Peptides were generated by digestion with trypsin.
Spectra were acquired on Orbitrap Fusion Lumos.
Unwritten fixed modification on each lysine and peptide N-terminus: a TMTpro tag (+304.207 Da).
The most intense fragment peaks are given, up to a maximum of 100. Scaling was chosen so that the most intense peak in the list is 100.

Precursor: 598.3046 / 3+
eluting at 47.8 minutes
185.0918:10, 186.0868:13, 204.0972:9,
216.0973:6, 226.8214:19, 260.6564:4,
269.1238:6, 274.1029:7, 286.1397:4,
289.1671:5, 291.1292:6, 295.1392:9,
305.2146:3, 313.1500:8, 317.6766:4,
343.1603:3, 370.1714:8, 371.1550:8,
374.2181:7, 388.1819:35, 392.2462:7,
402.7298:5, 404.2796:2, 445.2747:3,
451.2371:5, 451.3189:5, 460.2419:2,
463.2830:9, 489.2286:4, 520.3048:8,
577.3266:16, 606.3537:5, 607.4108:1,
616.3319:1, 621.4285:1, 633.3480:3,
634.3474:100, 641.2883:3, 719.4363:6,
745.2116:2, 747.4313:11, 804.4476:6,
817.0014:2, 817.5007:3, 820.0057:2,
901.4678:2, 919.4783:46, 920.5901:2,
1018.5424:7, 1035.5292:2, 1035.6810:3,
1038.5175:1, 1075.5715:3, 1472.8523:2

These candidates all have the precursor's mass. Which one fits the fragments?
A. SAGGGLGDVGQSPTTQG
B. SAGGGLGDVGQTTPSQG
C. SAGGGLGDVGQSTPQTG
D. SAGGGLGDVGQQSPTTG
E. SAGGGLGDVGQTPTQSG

Choice B (SAGGGLGDVGQTTPSQG).

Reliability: 0.99
Labelled peaks:
185.0918	internal PS
186.0868	y2-H2O
204.0972	y2
216.0973	internal SQ
274.1029	y3-NH3
286.1397	internal LGD
291.1292	y3
295.1392	internal PSQ-H2O
305.2146	tag ion
313.1500	internal PSQ
343.1603	internal GLGD
370.1714	y4-H2O
371.1550	y4-NH3
388.1819	y4
392.2462	b1
445.2747	b2-H2O
463.2830	b2
489.2286	y5
520.3048	b3
577.3266	b4
606.3537	a5
616.3319	b5-H2O
634.3474	b5
719.4363	a6
747.4313	b6
804.4476	b7
901.4678	b8-H2O
919.4783	b8
1018.5424	b9
1075.5715	b10